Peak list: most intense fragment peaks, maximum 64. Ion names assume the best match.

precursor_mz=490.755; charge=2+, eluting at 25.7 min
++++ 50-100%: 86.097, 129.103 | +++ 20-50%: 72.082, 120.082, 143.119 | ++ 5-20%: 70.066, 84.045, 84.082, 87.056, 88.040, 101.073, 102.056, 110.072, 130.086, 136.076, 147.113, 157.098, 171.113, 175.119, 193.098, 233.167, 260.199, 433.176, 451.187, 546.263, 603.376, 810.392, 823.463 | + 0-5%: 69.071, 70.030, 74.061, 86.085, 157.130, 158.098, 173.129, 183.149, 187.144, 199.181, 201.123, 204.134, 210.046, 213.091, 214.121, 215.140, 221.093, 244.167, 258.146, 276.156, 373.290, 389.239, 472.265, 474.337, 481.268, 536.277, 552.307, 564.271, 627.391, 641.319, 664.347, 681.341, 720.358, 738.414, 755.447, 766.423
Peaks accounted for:
129.103	y1-H2O
86.097	immonium L/I
143.119	a2
147.113	y1
84.082	immonium K-NH3
136.076	immonium Y
130.086	y1-NH3
171.113	b2
102.056	immonium E
84.045	immonium E-H2O
810.392	y6
258.146	y2-H2O
276.156	y2
552.307	y4
389.239	y3
681.341	y5
Sequence: GLEEYLEK, probability 99%
Modifications: none; Theoretical neutral mass: 979.4862 Da; Matched intensity: 52%; Bond coverage: 6 of 7; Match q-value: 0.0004; Protein match: Sorting nexin-27 (SNX27, Q96L92); Position in protein: 238-245; Measured neutral mass: 979.495 Da; Order not shown by the fragments: G1-L2

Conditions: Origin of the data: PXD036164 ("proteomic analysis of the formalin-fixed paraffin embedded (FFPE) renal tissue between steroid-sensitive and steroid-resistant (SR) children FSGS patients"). The biological material was derived from Homo sapiens. The sample: material: kidney biopsy, formalin-fixed paraffin-embedded; clinical group: focal segmental glomerulosclerosis (children). Protease for the digest: trypsin. How were the spectra acquired? On Q Exactive HF, using HCD.